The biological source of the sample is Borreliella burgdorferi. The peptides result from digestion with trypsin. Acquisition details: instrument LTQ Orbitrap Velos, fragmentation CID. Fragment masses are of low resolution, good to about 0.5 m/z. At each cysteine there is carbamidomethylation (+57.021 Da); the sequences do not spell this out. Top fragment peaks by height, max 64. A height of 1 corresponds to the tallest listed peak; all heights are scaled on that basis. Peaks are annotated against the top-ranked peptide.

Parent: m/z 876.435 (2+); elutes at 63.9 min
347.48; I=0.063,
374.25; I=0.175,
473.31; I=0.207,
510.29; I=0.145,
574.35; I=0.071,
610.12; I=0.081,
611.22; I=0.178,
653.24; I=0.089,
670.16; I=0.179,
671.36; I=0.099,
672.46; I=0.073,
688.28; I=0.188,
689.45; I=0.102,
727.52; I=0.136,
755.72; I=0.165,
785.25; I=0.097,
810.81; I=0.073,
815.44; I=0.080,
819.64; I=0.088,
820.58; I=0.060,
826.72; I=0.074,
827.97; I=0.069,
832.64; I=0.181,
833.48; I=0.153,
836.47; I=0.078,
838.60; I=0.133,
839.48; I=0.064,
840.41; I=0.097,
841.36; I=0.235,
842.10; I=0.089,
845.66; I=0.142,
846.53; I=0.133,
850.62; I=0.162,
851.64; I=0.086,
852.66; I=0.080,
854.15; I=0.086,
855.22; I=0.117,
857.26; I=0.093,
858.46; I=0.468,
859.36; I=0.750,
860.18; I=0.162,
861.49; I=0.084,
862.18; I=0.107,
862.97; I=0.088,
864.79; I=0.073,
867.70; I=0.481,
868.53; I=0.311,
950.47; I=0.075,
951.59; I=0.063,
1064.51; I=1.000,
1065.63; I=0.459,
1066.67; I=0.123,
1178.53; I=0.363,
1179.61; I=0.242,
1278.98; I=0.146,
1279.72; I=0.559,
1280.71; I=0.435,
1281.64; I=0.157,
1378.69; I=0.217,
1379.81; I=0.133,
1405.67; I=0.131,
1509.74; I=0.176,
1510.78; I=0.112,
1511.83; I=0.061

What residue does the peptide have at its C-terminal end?
K (lysine).

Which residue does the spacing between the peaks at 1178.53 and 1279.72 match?
The spacing of 101.19 matches threonine (T), whose residue mass is 101.05.

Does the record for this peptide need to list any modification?
No modification to report.

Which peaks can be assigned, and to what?
y4 at 510.29; y9 at 1064.51; y10 +N at 1178.53; y11 +T at 1279.72; y12 +V at 1378.69; y13 +M at 1509.74; y14^2+ +Q at 819.64; b3 +NQM at 374.25; b4 +V at 473.31; b5 +T at 574.35; b6 +N at 688.28; b7 +P at 785.25; b12 at 1405.67; y8-NH3 at 950.47; precursor-H2O^2+ at 867.70; b6 M+1 at 689.45; y9 M+1 at 1065.63; y10 M+1 at 1179.61; y11 M+1 at 1280.71; y12 M+1 at 1379.81; y13 M+1 at 1510.78

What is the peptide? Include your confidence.
NQMVTNPENTIYSIK (0.99)

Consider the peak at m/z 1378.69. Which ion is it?
That's y12 at m/z 1378.69, in other words the last 12 residues (VTNPENTIYSIK), charge 1+.

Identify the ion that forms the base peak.
m/z 1064.51 is due to y9, that is, the last 9 residues (PENTIYSIK), charge 1+.

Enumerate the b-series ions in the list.
b3, b4, b5, b6, b7 and b12.

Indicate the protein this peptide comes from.
Chaperone protein DnaK (dnaK, P0C922), residues 56 to 70.